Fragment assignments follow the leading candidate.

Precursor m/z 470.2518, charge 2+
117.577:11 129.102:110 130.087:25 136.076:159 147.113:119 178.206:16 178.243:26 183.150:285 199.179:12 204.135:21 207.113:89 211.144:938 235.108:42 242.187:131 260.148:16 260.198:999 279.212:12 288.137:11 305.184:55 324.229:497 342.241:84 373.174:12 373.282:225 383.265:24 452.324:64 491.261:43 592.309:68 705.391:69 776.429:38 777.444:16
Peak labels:
147.113	y1 +K
204.135	y2 +G
305.184	y3 +T
491.261	y4 +W
592.309	y5 +T
705.391	y6 +I
776.429	y7 +A
235.108	b2 +YA
129.102	y1-H2O
130.087	y1-NH3
207.113	a2
136.076	immonium Y
Best hit: YAITWTGK (near certain)
Monoisotopic mass: 938.4862 Da; Precursor error: +3.1 ppm; Matched intensity: 20%; Cleavages seen: 7 of 7; Observed mass: 938.489 Da; Residues whose order the peaks leave open: none

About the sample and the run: Organism of origin: Pyropia haitanensis. Recorded for this sample: material: thalli; treatment: hydrated (control). The peptides come from proteins digested with trypsin. Fragment spectra were generated by HCD and measured on Orbitrap Fusion Lumos.